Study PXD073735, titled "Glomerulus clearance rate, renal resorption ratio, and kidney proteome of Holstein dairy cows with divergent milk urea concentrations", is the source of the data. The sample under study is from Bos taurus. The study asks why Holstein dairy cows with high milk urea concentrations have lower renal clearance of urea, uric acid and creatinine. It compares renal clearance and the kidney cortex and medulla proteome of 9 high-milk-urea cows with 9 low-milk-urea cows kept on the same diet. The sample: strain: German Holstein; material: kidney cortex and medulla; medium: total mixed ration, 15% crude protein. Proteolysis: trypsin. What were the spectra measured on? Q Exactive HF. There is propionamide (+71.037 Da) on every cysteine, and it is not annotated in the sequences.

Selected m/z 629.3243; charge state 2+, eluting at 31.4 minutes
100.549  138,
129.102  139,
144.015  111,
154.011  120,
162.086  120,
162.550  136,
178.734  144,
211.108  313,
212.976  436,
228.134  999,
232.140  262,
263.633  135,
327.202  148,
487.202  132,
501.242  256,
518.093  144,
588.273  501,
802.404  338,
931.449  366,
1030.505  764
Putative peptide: VQVETISPGDGR
Confidence: secure, 99%
Molecular formula: C52H88N16O20 | Calculated monoisotopic mass: 1256.6361 Da | Precursor mass error: -1.6 ppm | Explained intensity: 56% | Bond coverage: 6 of 11 | Specificity: one end was not made by the enzyme
Peak assignments:
mz,ion
228.134,b2
588.273,y6
931.449,y9
802.404,y8
211.108,b2-NH3
232.140,y2
501.242,y5
327.202,b3